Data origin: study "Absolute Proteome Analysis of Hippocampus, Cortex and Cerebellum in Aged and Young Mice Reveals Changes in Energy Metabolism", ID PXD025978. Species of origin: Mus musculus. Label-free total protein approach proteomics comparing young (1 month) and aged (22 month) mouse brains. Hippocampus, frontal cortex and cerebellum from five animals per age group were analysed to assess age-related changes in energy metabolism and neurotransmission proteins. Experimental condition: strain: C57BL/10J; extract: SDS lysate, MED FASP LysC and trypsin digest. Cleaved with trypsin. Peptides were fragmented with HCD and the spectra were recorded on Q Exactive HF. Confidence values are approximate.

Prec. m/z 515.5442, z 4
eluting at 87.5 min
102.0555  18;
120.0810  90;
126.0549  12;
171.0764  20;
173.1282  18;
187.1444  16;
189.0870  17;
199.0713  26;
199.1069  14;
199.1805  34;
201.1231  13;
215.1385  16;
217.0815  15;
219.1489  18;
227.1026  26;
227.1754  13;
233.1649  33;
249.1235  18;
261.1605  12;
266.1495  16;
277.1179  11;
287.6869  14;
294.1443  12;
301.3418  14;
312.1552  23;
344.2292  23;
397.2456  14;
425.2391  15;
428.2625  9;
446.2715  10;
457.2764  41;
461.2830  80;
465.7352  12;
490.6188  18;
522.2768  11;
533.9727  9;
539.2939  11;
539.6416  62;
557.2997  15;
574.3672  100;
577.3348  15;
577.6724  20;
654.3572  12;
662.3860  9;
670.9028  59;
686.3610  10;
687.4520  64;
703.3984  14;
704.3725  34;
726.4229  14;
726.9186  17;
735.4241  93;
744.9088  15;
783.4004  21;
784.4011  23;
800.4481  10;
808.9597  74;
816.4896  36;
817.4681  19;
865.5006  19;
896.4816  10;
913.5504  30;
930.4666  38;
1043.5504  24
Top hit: ESLLFEGRITPELLTRGK, probability 0.99
Molecular formula: C92H155N25O28
Mass error: +0.2 ppm
Backbone bonds with an ion: 10 of 17
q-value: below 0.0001
Observed mass: 2058.148 Da
Order taken from the database: E1-S2, G7-T10, T15-K18
Explained peaks: 102.0555 = a1+; 120.0810 = imm(F); 173.1282 = int. SL-CO; 187.1444 = int. IT-CO; 189.0870 = a2+; 199.0713 = b2-H2O+; 199.1069 = int. TP; 199.1805 = int. LL-CO; 201.1231 = int. SL; 215.1385 = int. IT; 217.0815 = b2+; 227.1026 = int. PE; 227.1754 = int. LL; 233.1649 = int. LF-CO; 249.1235 = int. FE-CO; 261.1605 = int. LF; 277.1179 = int. FE; 287.6869 = y5++; 312.1552 = b3-H2O+; 344.2292 = y6++; 425.2391 = b4-H2O+; 428.2625 = int. GRIT; 457.2764 = y8++; 461.2830 = y4+; 490.6188 = y13+++; 539.6416 = y14+++; 574.3672 = y5+; 577.3348 = y15+++; 577.6724 = y15+++ M+1; 662.3860 = y12-NH3++; 670.9028 = y12++; 687.4520 = y6+; 726.4229 = y13-H2O++; 726.9186 = y13-NH3++; 735.4241 = y13++; 800.4481 = y14-NH3++; 808.9597 = y14++; 816.4896 = y7+; 865.5006 = y15++; 913.5504 = y8+